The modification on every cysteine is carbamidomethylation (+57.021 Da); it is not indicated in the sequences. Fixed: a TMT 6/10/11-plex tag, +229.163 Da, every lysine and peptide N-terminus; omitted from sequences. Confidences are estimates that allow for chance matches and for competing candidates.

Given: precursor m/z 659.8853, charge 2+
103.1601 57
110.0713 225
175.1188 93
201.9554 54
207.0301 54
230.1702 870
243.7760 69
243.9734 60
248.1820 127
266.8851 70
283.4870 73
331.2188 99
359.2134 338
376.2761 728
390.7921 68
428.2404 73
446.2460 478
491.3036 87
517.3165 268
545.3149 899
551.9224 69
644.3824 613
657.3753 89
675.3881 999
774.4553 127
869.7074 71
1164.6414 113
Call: ESVVPSDK (0.99)
PTMs: only the fixed ones
Theoretical neutral mass: 1317.7546 Da
Species: Homo sapiens
Measured neutral mass: 1317.756 Da
Order not fixed by the main ion series: P5-S6
Fragment assignments:
| m/z | ion |
|---|---|
| 230.1702 | tag ion |
| 331.2188 | a1 |
| 359.2134 | b1 |
| 376.2761 | y1 |
| 446.2460 | b2 |
| 491.3036 | y2 |
| 517.3165 | a3 |
| 545.3149 | b3 |
| 644.3824 | b4 |
| 657.3753 | y4-H2O |
| 675.3881 | y4 |
| 774.4553 | y5 |

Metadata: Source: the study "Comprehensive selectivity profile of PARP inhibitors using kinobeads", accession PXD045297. Derived from Homo sapiens. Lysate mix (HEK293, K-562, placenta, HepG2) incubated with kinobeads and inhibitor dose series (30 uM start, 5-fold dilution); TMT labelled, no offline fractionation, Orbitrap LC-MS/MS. Sample details: material: lysate mix of HEK293, K-562, HepG2 cells and placenta; method: kinobeads pull-down, TMT labelled. The sample was digested using trypsin.